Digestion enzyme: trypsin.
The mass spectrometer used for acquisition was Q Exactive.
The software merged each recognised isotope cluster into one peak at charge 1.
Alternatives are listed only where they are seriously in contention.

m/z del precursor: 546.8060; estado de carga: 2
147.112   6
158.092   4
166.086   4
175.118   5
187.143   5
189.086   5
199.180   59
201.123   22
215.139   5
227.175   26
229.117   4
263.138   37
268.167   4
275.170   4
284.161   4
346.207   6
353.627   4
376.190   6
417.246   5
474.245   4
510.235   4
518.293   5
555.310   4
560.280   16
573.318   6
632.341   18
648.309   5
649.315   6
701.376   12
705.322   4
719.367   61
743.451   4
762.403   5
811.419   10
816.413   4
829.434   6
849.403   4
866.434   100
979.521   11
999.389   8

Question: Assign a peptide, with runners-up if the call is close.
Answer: LLFSNTAAQK
Estimated confidence: 0.99

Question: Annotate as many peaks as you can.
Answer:
147.112,y1+
199.180,a2+
227.175,b2+
275.170,y2+
346.207,y3+
417.246,y4+
518.293,y5+
632.341,y6+
719.367,y7+
849.403,y8-NH3+
866.434,y8+
979.521,y9+

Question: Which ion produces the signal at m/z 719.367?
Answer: m/z 719.367: y7+, the last 7 residues (SNTAAQK), charge 1+.

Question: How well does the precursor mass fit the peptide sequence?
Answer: Calc. m/z 546.8060, error -0.1 ppm.

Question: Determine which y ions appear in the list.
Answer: y1, y2, y3, y4, y5, y6, y7, y8 and y9.